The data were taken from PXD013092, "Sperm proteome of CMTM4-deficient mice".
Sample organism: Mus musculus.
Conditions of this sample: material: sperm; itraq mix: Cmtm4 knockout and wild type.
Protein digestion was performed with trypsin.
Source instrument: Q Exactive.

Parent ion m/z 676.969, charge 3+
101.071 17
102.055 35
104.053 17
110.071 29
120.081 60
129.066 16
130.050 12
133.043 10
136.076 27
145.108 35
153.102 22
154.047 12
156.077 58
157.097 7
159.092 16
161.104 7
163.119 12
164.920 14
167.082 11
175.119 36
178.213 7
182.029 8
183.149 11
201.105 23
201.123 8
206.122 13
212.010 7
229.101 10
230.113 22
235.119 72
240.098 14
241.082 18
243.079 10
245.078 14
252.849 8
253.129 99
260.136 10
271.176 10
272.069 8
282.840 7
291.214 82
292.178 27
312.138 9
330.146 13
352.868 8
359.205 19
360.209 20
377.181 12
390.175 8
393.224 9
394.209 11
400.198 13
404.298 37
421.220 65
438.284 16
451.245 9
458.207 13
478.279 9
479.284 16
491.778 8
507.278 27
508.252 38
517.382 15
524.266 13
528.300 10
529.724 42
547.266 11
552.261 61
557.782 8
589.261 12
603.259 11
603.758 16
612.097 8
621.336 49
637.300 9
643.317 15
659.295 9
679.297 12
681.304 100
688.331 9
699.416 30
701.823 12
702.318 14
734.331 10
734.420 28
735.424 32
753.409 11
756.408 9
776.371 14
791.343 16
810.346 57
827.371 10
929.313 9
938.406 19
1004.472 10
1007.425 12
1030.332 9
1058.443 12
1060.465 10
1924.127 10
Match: [iTRAQ4plex]-FEMEEQSPMTQFFPH - 99%
Modifications: an iTRAQ 4-plex tag on the N-terminus; Formula: C89[13C]3H129N20[15N]O27S2; Share of listed intensity explained: 43%; Backbone bonds with an ion: 12 of 14; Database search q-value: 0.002; Protein: Insulin-like peptide INSL6 (Insl6, Q9QY05); Taxon: Mus musculus; Precursor neutral mass: 2027.885 Da; Cleavage: one end was not made by the enzyme; Residues whose order the peaks leave open: P8-M9, T10-Q11
Fragment annotation: {"681.304": "b4", "253.129": "y2", "235.119": "y2-H2O", "421.220": "b2", "552.261": "b3", "120.081": "imm(F)", "156.077": "y1", "810.346": "b5", "145.108": "cleaved tag", "102.055": "imm(E)", "110.071": "imm(H)", "292.178": "b1", "938.406": "b6", "104.053": "imm(M)", "101.071": "imm(Q)", "776.371": "y6", "458.207": "int PMTQ", "330.146": "int PMT", "524.266": "a3", "400.198": "y3", "1007.425": "b7-H2O", "377.181": "int TQF", "547.266": "y4", "1004.472": "y8", "312.138": "int PMT-H2O", "393.224": "a2"}